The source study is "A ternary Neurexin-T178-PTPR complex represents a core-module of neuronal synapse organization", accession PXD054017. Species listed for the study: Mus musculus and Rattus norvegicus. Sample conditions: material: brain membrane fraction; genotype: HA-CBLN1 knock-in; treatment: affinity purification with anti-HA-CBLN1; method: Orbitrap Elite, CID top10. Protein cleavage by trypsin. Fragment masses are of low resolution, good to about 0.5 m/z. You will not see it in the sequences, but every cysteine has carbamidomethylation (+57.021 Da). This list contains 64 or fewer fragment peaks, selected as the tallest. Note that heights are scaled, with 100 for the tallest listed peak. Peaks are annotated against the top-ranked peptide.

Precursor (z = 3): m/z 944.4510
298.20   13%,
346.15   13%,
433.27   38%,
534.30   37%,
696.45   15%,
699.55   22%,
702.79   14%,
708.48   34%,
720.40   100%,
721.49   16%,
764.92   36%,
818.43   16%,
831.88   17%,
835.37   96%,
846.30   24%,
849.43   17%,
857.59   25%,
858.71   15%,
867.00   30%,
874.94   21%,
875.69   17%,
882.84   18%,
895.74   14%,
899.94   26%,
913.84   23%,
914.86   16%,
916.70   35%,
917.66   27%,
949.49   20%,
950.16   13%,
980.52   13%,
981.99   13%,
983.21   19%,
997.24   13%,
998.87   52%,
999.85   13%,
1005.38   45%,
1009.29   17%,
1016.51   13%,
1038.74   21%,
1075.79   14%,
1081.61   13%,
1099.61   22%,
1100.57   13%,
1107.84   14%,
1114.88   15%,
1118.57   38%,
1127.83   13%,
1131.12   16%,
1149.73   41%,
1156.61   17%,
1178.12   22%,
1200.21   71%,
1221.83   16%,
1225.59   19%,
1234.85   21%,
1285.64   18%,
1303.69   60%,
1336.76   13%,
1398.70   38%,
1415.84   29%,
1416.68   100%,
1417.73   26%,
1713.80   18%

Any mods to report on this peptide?
Yes, it is modified: oxidation on M7.

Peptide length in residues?
Length: 25 residues.

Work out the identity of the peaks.
- 346.15: y3 or b3-H2O
- 433.27: y4
- 534.30: y5
- 699.55: y13-H2O^2+
- 708.48: y13^2+
- 720.40: y6
- 721.49: y6 M+1
- 764.92: y14^2+
- 818.43: y7-NH3
- 835.37: y7
- 857.59: b15^2+
- 867.00: y16^2+
- 913.84: b16^2+
- 949.49: b17^2+
- 980.52: b8-H2O
- 998.87: b18^2+
- 1005.38: y9
- 1038.74: y19-H2O^2+
- 1081.61: b9-H2O
- 1099.61: b9
- 1118.57: y10
- 1127.83: y20^2+
- 1149.73: b20^2+
- 1156.61: b10
- 1178.12: y21^2+
- 1200.21: b21^2+
- 1225.59: y22-H2O^2+
- 1234.85: y22^2+ or b22-H2O^2+
- 1285.64: b11-H2O
- 1303.69: b11
- 1398.70: b12-H2O or y13-NH3
- 1415.84: y13
- 1416.68: b12
- 1417.73: b12 M+1
- 1713.80: b15

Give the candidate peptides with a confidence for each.
- EFSLTCM[+15.9949]ITGFLPAEIAVDWTSNGR	99%

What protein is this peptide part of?
Ig gamma-2A chain C region secreted form (P01864, Mus musculus), residues 250 to 274; number of other genes with the same peptide: 4.

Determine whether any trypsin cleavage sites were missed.
No site was missed.

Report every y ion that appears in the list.
y4, y5, y6, y7, y9, y10, y13, y14, y16, y20 and y21.